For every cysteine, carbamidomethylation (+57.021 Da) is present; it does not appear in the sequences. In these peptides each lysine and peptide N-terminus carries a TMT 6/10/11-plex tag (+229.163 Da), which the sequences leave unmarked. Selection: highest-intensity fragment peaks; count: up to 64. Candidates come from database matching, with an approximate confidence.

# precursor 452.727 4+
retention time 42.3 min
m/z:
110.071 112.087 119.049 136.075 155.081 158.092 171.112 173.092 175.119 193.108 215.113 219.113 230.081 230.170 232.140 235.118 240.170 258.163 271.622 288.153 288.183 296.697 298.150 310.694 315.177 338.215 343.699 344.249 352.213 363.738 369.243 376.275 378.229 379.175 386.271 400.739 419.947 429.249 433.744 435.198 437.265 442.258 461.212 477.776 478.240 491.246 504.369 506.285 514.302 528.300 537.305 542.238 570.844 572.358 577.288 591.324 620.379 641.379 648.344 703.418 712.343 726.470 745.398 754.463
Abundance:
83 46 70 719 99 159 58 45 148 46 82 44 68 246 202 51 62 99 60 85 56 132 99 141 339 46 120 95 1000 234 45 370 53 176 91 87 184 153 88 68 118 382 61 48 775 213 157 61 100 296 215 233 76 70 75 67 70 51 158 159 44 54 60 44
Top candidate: RPHT[+79.9663]PTPGIYM[+15.9949]GR [firm]
Share of listed intensity explained: 62%; Protein match: Transformer-2 protein homolog beta (TRA2B, P62995); Residues: 198-210; Organism: Homo sapiens; Measured neutral mass: 1806.879 Da
Ions assigned: 110.07 = immonium H | 112.09 = immonium R-NH3 | 136.08 = immonium Y | 155.08 = internal-PG | 158.09 = y1-NH3 | 171.11 = internal-GI | 175.12 = y1 | 215.11 = y2-NH3 | 230.17 = intact tag | 232.14 = y2 | 235.12 = internal-PH | 271.62 = y4++ | 310.69 = b3++ | 315.18 = y3-CH4SO | 352.21 = b4-H3PO4++ | 379.18 = y3 | 386.27 = b1 | 400.74 = b5-H3PO4++ | 478.24 = y4-CH4SO | 491.25 = b6-H2O++ | 528.30 = b8-H3PO4++ | 542.24 = y4 | 577.29 = b8++ | 591.32 = y5-CH4SO | 620.38 = b3 | 648.34 = y6-CH4SO | 703.42 = b4-H3PO4 | 712.34 = y6 | 745.40 = y7-CH4SO

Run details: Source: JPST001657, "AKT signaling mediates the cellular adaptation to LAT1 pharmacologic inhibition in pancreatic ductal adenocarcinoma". Origin (species): Homo sapiens. The enzyme used for digestion was trypsin. Spectra from Q Exactive.